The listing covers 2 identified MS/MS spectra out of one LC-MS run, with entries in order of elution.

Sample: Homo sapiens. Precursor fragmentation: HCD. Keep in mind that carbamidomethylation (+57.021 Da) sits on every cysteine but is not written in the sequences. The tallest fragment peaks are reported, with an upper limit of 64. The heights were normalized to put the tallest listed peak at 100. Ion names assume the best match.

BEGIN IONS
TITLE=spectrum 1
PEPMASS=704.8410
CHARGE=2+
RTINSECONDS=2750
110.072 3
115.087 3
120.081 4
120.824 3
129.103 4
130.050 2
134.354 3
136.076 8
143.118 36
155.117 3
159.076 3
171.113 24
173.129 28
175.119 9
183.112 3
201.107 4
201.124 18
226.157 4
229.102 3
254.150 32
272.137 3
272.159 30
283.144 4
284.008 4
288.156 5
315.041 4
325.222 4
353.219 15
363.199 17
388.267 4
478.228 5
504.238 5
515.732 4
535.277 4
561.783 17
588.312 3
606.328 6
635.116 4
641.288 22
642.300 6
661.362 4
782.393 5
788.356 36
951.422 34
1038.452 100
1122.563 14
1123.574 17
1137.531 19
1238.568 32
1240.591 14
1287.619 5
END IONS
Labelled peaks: 175.119 = y1 +R; 363.199 = y3 +ST; 478.228 = y4 +D; 641.288 = y5 +Y; 788.356 = y6 +F; 951.422 = y7 +Y; 1038.452 = y8 +S; 1137.531 = y9 +V; 1238.568 = y10 +T; 171.113 = b2 +AV; 272.159 = b3 +T; 254.150 = b3-18; 353.219 = b4-18; 143.118 = a2; 173.129 = internal VT-28; 183.112 = internal VT-18; 201.124 = internal VT; 288.156 = internal TVS; 120.081 = immonium F; 136.076 = immonium Y
Rank 1: AVTVSYFYDSTR 99%
Formula: C64H93N15O21
Precursor neutral mass: 1407.667 Da
Order not shown by the fragments: A1-V2, S10-T11

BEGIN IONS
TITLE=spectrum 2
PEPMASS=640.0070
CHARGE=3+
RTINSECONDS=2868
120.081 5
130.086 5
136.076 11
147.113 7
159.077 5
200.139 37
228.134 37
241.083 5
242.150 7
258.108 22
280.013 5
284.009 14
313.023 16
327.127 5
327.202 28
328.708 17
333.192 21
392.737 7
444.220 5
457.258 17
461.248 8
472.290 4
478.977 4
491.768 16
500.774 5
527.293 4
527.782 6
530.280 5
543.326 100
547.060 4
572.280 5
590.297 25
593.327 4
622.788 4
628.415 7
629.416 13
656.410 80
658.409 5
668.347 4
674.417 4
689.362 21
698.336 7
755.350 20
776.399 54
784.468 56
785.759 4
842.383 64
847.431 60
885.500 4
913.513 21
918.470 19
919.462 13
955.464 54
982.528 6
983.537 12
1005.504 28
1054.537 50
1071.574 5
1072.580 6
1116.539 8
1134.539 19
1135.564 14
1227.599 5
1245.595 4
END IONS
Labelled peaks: 147.113 = y1 +K; 333.192 = y2 +W; 461.248 = y3 +Q; 590.297 = y4 +E; 689.362 = y5 +V; 776.399 = y6 +S; 847.431 = y7 +A; 918.470 = y8 +A; 1005.504 = y9 +S; 1134.539 = y10 +E; 472.290 = b4; 543.326 = b5 +A; 656.410 = b6 +L; 328.708 = b6^2+; 784.468 = b7 +Q; 392.737 = b7^2+; 913.513 = b8 +E; 457.258 = b8^2+; 500.774 = b9^2+ +S; 1071.574 = b10 +A; 130.086 = y1-17; 444.220 = y3-17; 572.280 = y4-18; 1116.539 = y10-18; 228.134 = b4-17^2+; 982.528 = b9-18; 491.768 = b9-18^2+; 527.293 = b10-18^2+; 527.782 = b10-17^2+; 628.415 = a6; 159.077 = internal SA; 242.150 = internal LQ; 258.108 = internal QE; 1072.580 = b10 13C
Rank 1: RLTTALQESAASVEQWK 99%
Formula: C83H136N24O28
Precursor neutral mass: 1916.999 Da
Order not shown by the fragments: R1-T4